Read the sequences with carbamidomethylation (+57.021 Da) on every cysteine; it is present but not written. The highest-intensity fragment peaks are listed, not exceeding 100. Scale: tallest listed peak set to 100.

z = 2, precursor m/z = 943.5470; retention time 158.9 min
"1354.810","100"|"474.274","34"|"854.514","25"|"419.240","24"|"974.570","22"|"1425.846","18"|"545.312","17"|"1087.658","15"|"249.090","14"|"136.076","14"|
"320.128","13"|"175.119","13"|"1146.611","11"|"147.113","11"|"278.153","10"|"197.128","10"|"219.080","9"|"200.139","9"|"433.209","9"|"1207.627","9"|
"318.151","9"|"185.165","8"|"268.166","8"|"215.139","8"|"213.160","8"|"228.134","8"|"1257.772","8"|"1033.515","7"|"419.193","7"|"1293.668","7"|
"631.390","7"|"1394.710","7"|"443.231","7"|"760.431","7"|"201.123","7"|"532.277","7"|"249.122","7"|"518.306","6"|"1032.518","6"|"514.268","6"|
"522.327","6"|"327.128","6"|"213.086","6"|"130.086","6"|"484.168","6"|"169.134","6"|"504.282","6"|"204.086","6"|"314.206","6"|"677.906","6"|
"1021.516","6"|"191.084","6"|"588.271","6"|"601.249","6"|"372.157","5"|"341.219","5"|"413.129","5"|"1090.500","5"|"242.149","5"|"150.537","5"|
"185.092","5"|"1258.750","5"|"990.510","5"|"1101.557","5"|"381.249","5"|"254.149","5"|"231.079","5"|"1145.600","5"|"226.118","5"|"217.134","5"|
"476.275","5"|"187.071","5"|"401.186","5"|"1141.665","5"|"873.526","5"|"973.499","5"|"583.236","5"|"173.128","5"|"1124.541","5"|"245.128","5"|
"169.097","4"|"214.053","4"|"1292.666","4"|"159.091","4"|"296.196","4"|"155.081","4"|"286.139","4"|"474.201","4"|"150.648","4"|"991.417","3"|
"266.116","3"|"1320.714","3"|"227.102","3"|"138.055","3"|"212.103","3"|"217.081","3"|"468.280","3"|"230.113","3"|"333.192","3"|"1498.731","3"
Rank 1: VLTM[+15.9949]APGLITLEIVPFR
Match confidence: almost certain, 99%
Modifications: oxidation on M4
Elemental formula: C88H148N20O23S
Calculated monoisotopic mass: 1885.0747 Da
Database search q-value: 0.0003
Source protein: Bifunctional 3'-phosphoadenosine 5'-phosphosulfate synthase 1 (Papss1, Q60967)
Protein positions: 545-561
Protein's organism: Mus musculus
Precursor neutral mass: 1885.079 Da
Stretches of unproven order: V1-L2, G7-L8, P15-F16
Peaks accounted for: 1354.810 y12+, 419.240 y3+, 974.570 y8+, 1425.846 y13+, 1087.658 y9+, 320.128 internal TM[+15.9949]A, 175.119 y1+, 433.209 internal LTM[+15.9949]A, 185.165 a2+, 268.166 internal PGL, 213.160 b2+, 1257.772 y11+, 631.390 y5+, 443.231 b4-H2O+, 760.431 y6+, 532.277 b5+, 518.306 y4+, 514.268 b5-H2O+, 504.282 a5+, 314.206 b3+, 677.906 y12++, 381.249 internal PGLI, 226.118 internal APG, 873.526 y7+, 296.196 b3-H2O+, 468.280 b5-CH4SO+
Another precursor seems to contribute: AGFSETFLNEMIAPVMK/2 at m/z 942.97, with 147.113 y1+, 278.153 y2+, 474.274 y4+, 545.312 y5+, 1032.518 y9+, 1145.600 y10+, 1292.666 y11+

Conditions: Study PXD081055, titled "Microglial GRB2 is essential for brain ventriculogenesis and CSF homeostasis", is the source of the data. Source organism: Mus musculus. Sample conditions: material: whole brain; genotype: wild type (Grb2 fl/fl control). Digestion enzyme: trypsin. Fragmentation by HCD; spectra measured on Q Exactive Plus.